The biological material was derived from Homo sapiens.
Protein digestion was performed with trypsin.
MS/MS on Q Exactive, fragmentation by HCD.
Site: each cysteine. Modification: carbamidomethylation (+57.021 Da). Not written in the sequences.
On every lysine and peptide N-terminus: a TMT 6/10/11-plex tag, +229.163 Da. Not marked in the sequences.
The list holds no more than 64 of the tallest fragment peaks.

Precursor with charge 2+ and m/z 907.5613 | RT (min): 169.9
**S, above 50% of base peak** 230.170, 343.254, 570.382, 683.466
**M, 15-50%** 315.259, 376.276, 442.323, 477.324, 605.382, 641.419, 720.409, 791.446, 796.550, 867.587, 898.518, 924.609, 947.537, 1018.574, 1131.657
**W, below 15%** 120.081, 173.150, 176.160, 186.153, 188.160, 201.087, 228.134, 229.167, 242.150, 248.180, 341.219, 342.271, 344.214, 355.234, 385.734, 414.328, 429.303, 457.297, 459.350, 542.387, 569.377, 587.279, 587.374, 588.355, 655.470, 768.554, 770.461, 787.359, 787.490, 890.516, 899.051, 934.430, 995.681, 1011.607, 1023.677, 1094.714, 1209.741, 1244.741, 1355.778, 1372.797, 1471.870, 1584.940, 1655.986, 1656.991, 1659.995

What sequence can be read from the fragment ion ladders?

The precursor at m/z 907.5613, charge 2+, has a neutral mass of 1813.108 Da.

y ions: C-terminus first, starting mass water plus a proton (19.018):
y1 376.276: +357.258 = K(+229.16)
y2 477.324: +101.048 = T
y3 605.382: +128.058 = Q
y4 720.409: +115.027 = D
y5 791.446: +71.037 = A
y6 890.516: +99.070 = V
y7 947.537: +57.021 = G
y8 1018.574: +71.037 = A
y9 1131.657: +113.083 = L/I
y10 1244.741: +113.084 = L/I
y11 1372.797: +128.056 = Q
y12 1471.870: +99.073 = V
Taking the last y ion from MH+ leaves 342.25 = L/I with the terminal +229.16

b ions read from the N-terminal end; the starting point is a proton (1.007):
b1 343.254: +342.247 = L/I with the terminal +229.16
b2 442.323: +99.069 = V
b3 570.382: +128.059 = Q
b4 683.466: +113.084 = L/I
b5 796.550: +113.084 = L/I
b6 867.587: +71.037 = A
b7 924.609: +57.022 = G
b8 1023.677: +99.068 = V
b9 1094.714: +71.037 = A
b10 1209.741: +115.027 = D
Step from the last b ion to MH+ less water: 586.36 = a stretch that the mass alone does not identify

It matches IVQLLAGVADQTK, which is 1813.108 Da by calculation. Telling L from I takes more than these masses.

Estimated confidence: 99%
Fragment ions: 230.17 is cleaved tag, 570.38 is b3, 343.25 is b1, 683.47 is b4, 605.38 is y3, 442.32 is b2, 315.26 is a1, 796.55 is b5, 1018.57 is y8, 376.28 is y1, 947.54 is y7, 791.45 is y5, 1131.66 is y9, 867.59 is b6, 477.32 is y2, 924.61 is b7, 720.41 is y4, 588.36 is y3-NH3, 1471.87 is y12, 655.47 is a4, 1244.74 is y10, 1023.68 is b8, 542.39 is a3, 1209.74 is b10, 414.33 is a2, 890.52 is y6, 228.13 is int. VQ, 1372.80 is y11, 341.22 is int. VQL, 1355.78 is y11-NH3, 768.55 is a5, 242.15 is int. QL, 899.05 is precursor-NH3++, 587.37 is y3-H2O, 995.68 is a8, 1094.71 is b9, 355.23 is int. QLL